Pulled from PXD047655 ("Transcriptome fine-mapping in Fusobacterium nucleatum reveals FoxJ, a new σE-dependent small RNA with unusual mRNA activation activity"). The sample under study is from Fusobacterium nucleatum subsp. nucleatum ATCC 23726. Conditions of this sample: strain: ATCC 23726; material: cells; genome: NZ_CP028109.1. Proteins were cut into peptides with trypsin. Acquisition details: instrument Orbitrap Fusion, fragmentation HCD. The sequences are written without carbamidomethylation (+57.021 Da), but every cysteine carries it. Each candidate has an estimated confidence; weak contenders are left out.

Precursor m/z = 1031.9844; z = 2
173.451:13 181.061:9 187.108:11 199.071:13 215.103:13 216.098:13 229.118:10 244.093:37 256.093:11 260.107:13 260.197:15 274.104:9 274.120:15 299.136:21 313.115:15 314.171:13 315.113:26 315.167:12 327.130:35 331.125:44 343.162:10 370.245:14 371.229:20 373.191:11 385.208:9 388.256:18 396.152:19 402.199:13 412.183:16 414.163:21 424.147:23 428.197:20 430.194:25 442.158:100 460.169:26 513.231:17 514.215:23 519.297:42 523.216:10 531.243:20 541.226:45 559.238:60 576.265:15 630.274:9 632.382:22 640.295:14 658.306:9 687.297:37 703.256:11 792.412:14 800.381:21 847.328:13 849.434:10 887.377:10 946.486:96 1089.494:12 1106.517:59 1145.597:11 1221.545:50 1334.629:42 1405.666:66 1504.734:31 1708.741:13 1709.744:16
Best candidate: ESGADVVALDCPGCLMQIK (prob. 0.99)
Modifications: only the fixed ones
Molecular formula: C85H143N23O30S3
Bonds covered: 14 of 18
Protein's organism: Fusobacterium nucleatum
Precursor neutral mass: 2061.954 Da
Residues the ladder does not order: E1-G3, A4-D5, I18-K19
Interpreted peaks:
- 260.197: y2
- 388.256: y3
- 519.297: y4
- 632.382: y5
- 792.412: y6
- 849.434: y7
- 946.486: y8
- 1106.517: y9
- 1221.545: y10
- 1334.629: y11
- 1405.666: y12
- 1504.734: y13
- 274.104: b3
- 460.169: b5
- 559.238: b6
- 658.306: b7
- 370.245: y3-H2O
- 371.229: y3-NH3
- 1089.494: y9-NH3
- 199.071: b2-H2O
- 256.093: b3-H2O
- 327.130: b4-H2O
- 442.158: b5-H2O
- 541.226: b6-H2O
- 640.295: b7-H2O
- 531.243: a6
- 187.108: internal DV-CO
- 215.103: internal DV
- 216.098: internal SGA
- 229.118: internal LD
- 244.093: internal GAD
- 260.107: internal MQ
- 274.120: internal CL
- 314.171: internal DVV
- 315.113: internal CPG
- 331.125: internal SGAD
- 343.162: internal GADV
- 373.191: internal LMQ
- 385.208: internal ADVV
- 428.197: internal PGCL
- 687.297: internal PGCLMQ